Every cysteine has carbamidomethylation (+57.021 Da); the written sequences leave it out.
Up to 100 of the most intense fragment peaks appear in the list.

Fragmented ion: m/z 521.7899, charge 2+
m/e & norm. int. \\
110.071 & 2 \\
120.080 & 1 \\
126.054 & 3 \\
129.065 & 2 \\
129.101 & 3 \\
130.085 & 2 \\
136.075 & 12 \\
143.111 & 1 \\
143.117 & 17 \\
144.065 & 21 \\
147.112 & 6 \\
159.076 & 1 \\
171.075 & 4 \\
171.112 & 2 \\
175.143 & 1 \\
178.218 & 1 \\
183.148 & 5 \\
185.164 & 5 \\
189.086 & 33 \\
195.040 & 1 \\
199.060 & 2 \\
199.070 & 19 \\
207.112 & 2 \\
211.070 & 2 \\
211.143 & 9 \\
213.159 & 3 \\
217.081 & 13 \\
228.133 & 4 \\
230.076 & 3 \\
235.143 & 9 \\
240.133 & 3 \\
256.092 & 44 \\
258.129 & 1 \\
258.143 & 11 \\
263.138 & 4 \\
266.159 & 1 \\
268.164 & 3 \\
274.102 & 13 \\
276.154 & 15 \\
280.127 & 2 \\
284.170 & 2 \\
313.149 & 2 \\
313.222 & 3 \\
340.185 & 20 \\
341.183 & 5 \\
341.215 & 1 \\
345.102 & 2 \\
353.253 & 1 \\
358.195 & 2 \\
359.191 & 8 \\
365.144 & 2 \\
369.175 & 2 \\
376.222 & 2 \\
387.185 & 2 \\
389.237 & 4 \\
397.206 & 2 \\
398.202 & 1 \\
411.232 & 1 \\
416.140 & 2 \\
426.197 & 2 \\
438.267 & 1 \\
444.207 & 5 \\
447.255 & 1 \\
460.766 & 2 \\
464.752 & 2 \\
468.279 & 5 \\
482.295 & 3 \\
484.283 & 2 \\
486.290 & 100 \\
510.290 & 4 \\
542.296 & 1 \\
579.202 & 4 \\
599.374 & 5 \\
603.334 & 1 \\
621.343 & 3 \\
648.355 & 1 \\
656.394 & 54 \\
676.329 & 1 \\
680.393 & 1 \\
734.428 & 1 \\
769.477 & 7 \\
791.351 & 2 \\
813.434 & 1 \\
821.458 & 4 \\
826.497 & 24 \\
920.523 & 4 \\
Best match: DTGIGIPLEK, almost certain
Chemical formula: C46H79N11O16
Calculated monoisotopic mass: 1041.5706 Da
Mass error: -5.2 ppm
Species: Flavobacterium johnsoniae
Precursor neutral mass: 1041.565 Da
Identified fragments:
| m/z | ion |
|---|---|
| 147.112 | y1 +K |
| 276.154 | y2 +E |
| 389.237 | y3 +L |
| 486.290 | y4 +P |
| 599.374 | y5 +I |
| 656.394 | y6 +G |
| 769.477 | y7 +I |
| 826.497 | y8 +G |
| 217.081 | b2 +DT |
| 274.102 | b3 +G |
| 387.185 | b4 +I |
| 444.207 | b5 +G |
| 129.101 | y1-H2O |
| 130.085 | y1-NH3 |
| 258.143 | y2-H2O |
| 468.279 | y4-H2O |
| 199.070 | b2-H2O |
| 256.092 | b3-H2O |
| 369.175 | b4-H2O |
| 426.197 | b5-H2O |
| 189.086 | a2 |
| 359.191 | a4 |
| 143.117 | int. GI-CO |
| 159.076 | int. TG |
| 171.112 | int. GI |
| 183.148 | int. IP-CO |
| 211.143 | int. IP |
| 228.133 | int. GIG |
| 268.164 | int. GIP |
| 340.185 | int. PLE |
| 341.215 | int. GIGI |

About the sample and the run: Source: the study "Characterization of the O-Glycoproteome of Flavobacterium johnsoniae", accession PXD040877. The sample was prepared from Flavobacterium johnsoniae UW101. Experimental condition: strain: UW101; material: soluble fraction; extract: SDS-PAGE gel bands, trypsin digest. Cleavage enzyme: trypsin. MS used: Orbitrap Fusion Lumos.